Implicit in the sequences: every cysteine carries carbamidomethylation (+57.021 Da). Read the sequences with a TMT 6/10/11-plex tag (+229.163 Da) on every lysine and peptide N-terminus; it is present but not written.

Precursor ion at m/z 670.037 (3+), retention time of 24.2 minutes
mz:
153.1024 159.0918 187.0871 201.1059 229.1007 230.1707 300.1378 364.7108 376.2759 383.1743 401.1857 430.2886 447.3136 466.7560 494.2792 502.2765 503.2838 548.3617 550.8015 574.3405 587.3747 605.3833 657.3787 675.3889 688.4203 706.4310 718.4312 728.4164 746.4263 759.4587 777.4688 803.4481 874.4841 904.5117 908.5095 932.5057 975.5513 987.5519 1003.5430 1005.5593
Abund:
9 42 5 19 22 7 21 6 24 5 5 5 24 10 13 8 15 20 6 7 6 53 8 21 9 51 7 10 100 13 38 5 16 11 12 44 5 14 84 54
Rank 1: TVGSTAWAPMATGTAK 0.99
Formula: C83[13C]8H148N20[15N]2O26S; Theoretical neutral mass: 2007.0865 Da; Intensity explained: 92%; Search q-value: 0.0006; Neutral mass: 2007.089 Da; Specificity: one end was not made by the enzyme; Order not shown by the fragments: T1-V2, G3-S4
Fragment assignments:
159.0918  imm. W
201.1059  int. PM-CO
229.1007  int. PM
230.1707  whole tag
300.1378  int. APM
376.2759  y(1)+
401.1857  int. PMAT
430.2886  b(2)+
447.3136  y(2)+
494.2792  y(8)-H2O++
503.2838  y(8)++
548.3617  y(3)+
574.3405  b(4)+
587.3747  y(4)-H2O+
605.3833  y(4)+
657.3787  b(5)-H2O+
675.3889  b(5)+
688.4203  y(5)-H2O+
706.4310  y(5)+
718.4312  a(6)+
728.4164  b(6)-H2O+
746.4263  b(6)+
759.4587  y(6)-H2O+
777.4688  y(6)+
904.5117  a(7)+
908.5095  y(7)+
932.5057  b(7)+
975.5513  a(8)+
987.5519  y(8)-H2O+
1003.5430  b(8)+
1005.5593  y(8)+

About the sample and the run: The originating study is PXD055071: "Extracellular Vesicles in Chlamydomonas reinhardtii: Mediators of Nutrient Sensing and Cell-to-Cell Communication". Source organism: Chlamydomonas reinhardtii. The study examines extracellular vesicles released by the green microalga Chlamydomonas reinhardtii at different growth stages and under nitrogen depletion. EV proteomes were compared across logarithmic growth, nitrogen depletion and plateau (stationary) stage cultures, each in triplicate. The sample: material: extracellular vesicles from culture medium. The digesting enzyme was trypsin. Peptides were fragmented with HCD and the spectra were recorded on Orbitrap Fusion.